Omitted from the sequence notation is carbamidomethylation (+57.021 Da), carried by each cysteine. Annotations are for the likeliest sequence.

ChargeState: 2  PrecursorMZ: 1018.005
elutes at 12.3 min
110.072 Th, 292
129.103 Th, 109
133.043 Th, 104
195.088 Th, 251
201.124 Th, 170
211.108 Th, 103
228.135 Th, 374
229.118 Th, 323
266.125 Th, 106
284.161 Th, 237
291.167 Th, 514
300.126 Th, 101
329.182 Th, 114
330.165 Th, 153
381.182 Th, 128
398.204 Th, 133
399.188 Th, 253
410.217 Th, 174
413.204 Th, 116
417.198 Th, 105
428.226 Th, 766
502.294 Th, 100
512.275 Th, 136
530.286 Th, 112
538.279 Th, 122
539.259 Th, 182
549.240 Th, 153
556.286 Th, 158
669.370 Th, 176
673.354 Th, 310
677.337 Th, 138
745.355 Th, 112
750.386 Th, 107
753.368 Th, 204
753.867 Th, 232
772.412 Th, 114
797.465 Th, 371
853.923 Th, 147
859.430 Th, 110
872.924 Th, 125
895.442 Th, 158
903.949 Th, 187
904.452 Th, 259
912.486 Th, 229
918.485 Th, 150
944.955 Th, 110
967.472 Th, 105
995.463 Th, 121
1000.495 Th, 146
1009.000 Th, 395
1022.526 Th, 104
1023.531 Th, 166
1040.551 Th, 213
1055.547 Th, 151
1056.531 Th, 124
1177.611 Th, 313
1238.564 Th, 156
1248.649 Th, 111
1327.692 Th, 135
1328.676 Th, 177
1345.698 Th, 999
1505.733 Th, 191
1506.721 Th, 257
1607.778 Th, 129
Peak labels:
1345.70 y12
428.23 y4
291.17 y3
1009.00 parent-H2O²⁺
797.47 y7
229.12 b2
1177.61 y10
673.35 y12²⁺
110.07 Imm-H
904.45 y16²⁺ iso1
399.19 b4-H2O
195.09 int(HG)
753.87 y13²⁺ iso1
912.49 y8
1040.55 y9
753.37 y13²⁺
1505.73 y13
903.95 y16²⁺
539.26 y5-NH3
1328.68 y12-NH3
669.37 y6
410.22 y4-H2O
201.12 a2
1023.53 y9-NH3
895.44 y16-NH3²⁺
556.29 y5
330.17 b3
549.24 int(PAHQD)
677.34 int(PAHQDK)
512.28 b5-H2O
1327.69 y12-H2O
1607.78 b14
872.92 b15²⁺
538.28 y5-H2O
995.46 b9
530.29 b5
1248.65 y11
944.96 b17²⁺
129.10 y1-H2O
266.13 int(HQ)
417.20 b4
967.47 a9
133.04 Imm-C(cam)
211.11 b2-H2O
Top candidate: VQ[+0.9840]TSLCPAHQDKLQHGSK
Confidence in the match: 45%
Also possible: -
Precursor neutral mass: 2033.995 Da

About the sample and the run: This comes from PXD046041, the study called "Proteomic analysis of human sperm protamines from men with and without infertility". Sampled organism(s): Homo sapiens. Sample conditions: material: sperm; extract: acid-extracted protamines, gel bands of protamine 1 and 2. Digestion: trypsin. Instrument of acquisition: Orbitrap Fusion Lumos.